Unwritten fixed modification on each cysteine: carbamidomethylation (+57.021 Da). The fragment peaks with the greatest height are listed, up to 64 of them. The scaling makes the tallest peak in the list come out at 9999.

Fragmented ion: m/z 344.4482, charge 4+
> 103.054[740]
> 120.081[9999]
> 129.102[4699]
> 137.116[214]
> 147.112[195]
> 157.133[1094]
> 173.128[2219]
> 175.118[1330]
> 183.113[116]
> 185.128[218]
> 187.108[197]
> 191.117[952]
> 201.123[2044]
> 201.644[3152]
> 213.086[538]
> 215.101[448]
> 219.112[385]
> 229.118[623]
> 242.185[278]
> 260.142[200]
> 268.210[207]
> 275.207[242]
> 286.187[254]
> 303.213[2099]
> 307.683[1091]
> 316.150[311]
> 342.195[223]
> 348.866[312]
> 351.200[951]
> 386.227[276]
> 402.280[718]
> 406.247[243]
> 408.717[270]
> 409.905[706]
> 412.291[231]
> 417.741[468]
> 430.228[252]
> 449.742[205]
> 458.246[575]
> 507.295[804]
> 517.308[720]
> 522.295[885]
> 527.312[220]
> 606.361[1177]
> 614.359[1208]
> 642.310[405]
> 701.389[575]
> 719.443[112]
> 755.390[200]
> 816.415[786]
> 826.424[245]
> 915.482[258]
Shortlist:
1. FALKVDSPDVKR: 0.99
Modified residues: none; Theoretical neutral mass: 1373.7667 Da; Backbone bonds with an ion: 11 of 11; From protein: Hepatoma-derived growth factor-related protein 2 (HDGFL2, Q7Z4V5); Position in protein: 484-495; Taxon: Homo sapiens; Order taken from the database: none
Explained peaks: 120.081 = Imm-F, 157.133 = AL-CO internal, 175.118 = y1, 185.128 = AL internal, 187.108 = VD-CO internal, 191.117 = a2, 201.644 = y3²⁺, 213.086 = PD internal, 215.101 = VD internal, 219.112 = b2, 242.185 = LK internal, 286.187 = y2-NH3, 303.213 = y2, 307.683 = y5²⁺, 342.195 = y6-H2O²⁺, 351.200 = y6²⁺, 386.227 = y10³⁺, 402.280 = y3, 408.717 = y7²⁺, 409.905 = y11³⁺, 412.291 = ALKV internal, 430.228 = KVDS internal, 458.246 = y8²⁺, 517.308 = y4, 522.295 = y9²⁺, 614.359 = y5, 701.389 = y6, 816.415 = y7, 915.482 = y8

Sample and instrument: Sample from Homo sapiens. Sample details: extract: whole proteome; method: triplex SILAC (light/medium/heavy), basic reversed-phase fractionation, Q Exactive; silac mix: light lenalidomide 1 uM, medium lenalidomide 10 uM, heavy DMSO; fraction: 07. Cleavage enzyme: trypsin. Tandem mass spectra were obtained by HCD.